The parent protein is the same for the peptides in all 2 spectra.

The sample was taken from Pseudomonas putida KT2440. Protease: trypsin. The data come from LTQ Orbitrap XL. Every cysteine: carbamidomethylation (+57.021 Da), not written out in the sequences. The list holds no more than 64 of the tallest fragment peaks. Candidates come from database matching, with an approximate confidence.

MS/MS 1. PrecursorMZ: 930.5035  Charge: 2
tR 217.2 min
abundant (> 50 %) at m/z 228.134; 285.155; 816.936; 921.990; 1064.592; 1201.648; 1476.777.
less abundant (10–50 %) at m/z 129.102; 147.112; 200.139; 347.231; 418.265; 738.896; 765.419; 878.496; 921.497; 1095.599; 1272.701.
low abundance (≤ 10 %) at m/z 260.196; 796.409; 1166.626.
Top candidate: NLGVGFAHSVIAFEASLK (very strong)
Ion assignments:
y1-H2O: 129.102
y1: 147.112
a2: 200.139
b2: 228.134
y2: 260.196
b3: 285.155
y3: 347.231
y4: 418.265
y14(2+): 738.896
y7: 765.419
b8: 796.409
y16(2+): 816.936
y8: 878.496
prec-H2O(2+): 921.497
prec-NH3(2+): 921.990
y10: 1064.592
b11: 1095.599
b12: 1166.626
y11: 1201.648
y12: 1272.701
y14: 1476.777

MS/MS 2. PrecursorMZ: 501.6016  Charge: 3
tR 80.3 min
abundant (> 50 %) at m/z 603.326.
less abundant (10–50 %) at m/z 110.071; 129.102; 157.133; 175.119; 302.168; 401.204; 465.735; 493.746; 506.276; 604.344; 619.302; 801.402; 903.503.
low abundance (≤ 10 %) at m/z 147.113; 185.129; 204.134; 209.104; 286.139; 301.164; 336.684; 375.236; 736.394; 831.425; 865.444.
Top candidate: ALAHAHAEVPMLSR (very strong)
Ion assignments:
H immonium: 110.071
a2: 157.133
y1: 175.119
b2: 185.129
internal-AH: 209.104
b6(2+): 301.164
y5(2+): 302.168
b7(2+): 336.684
y3: 375.236
b8(2+): 401.204
y4: 506.276
y5: 603.326
b8: 801.402

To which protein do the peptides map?
Adenylosuccinate lyase (purB, Q88FR7).

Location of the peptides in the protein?
ALAHAHAEVPMLSR (156-169), NLGVGFAHSVIAFEASLK (346-363).

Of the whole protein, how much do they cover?
32 of its 456 residues (7%).